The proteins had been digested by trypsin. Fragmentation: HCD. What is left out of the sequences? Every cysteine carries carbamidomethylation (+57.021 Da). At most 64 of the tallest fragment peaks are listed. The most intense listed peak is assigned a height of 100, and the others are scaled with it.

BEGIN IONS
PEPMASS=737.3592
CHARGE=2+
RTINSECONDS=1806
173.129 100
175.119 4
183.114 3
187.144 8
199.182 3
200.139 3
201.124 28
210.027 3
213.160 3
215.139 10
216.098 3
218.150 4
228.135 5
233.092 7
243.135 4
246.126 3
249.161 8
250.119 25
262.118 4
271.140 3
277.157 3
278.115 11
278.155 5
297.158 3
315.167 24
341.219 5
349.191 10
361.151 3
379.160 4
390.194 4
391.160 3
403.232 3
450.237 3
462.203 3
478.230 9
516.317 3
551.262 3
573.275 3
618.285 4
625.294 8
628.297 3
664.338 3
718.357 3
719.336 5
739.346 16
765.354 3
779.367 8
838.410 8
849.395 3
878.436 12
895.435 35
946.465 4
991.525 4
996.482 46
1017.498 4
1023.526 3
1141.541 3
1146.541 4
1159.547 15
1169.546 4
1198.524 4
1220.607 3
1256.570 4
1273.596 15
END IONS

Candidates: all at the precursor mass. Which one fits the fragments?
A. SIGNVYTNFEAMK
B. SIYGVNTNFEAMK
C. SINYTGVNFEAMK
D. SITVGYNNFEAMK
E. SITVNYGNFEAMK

SINYTGVNFEAMK, option C. For the b and y ions, the match counts are 9 for A, 9 for B, 12 for C, 9 for D and 9 for E.

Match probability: 99%
Assignments: 173.13 -> a2; 183.11 -> b2-H2O; 200.14 -> int IN-CO; 201.12 -> b2; 228.14 -> int IN; 250.12 -> int NY-CO; 262.12 -> int NF; 271.14 -> int GVN; 278.12 -> int NY; 278.16 -> y2; 297.16 -> b3-H2O; 315.17 -> b3; 349.19 -> y3; 361.15 -> int NYT-H2O; 379.16 -> int NYT; 391.16 -> int NFE; 450.24 -> a4; 478.23 -> b4; 618.29 -> b6-H2O; 625.29 -> y5; 628.30 -> y11-H2O++; 739.35 -> y6; 838.41 -> y7; 895.44 -> y8; 996.48 -> b9; 1141.54 -> y10-H2O; 1159.55 -> y10; 1256.57 -> y11-NH3; 1273.60 -> y11